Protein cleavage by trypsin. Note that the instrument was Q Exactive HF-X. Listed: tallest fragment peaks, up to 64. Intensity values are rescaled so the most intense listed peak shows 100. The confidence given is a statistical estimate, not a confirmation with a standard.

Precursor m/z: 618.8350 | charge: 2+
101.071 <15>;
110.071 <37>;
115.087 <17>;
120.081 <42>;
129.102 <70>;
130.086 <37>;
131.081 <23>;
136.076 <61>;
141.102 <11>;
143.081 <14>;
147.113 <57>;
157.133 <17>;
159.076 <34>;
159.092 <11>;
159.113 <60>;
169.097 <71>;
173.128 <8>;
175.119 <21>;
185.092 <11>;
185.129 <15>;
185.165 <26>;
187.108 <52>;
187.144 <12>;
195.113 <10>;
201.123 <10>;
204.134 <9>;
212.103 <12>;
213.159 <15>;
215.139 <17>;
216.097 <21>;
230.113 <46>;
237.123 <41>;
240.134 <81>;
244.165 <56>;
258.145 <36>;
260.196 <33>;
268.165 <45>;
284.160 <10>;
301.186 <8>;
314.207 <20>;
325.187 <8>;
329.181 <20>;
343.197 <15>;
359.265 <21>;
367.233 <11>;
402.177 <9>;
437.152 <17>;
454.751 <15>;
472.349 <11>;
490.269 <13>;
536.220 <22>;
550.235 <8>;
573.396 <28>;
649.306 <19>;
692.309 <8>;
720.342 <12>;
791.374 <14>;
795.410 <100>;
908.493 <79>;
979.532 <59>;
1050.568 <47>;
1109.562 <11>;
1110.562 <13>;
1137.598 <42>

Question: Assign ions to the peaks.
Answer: 115.087 (int. AA-28) | 129.102 (y1-18) | 130.086 (y1-17) | 131.081 (int. SA-28) | 143.081 (int. AA) | 147.113 (y1) | 157.133 (int. AL-28) | 159.076 (int. SA) | 159.113 (a2) | 169.097 (b2-18) | 185.129 (int. AL) | 185.165 (int. LV-28) | 187.108 (b2) | 187.144 (int. TL-28) | 212.103 (int. SAA-18) | 213.159 (int. LV) | 215.139 (int. TL) | 230.113 (int. SAA) | 240.134 (b3-18) | 258.145 (b3) | 260.196 (y2) | 301.186 (a4) | 314.207 (int. TLV) | 329.181 (b4) | 343.197 (int. SAAL) | 359.265 (y3) | 437.152 (int. LC(cys)T) | 454.751 (y7^2) | 472.349 (y4) | 490.269 (y8^2) | 536.220 (int. C(cys)TLV) | 550.235 (int. LC(cys)TL) | 573.396 (y5) | 795.410 (y6) | 908.493 (y7) | 979.532 (y8) | 1050.568 (y9) | 1137.598 (y10)

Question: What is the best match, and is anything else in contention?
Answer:
* VSAALC(cys)TLVLK [probable, 90%]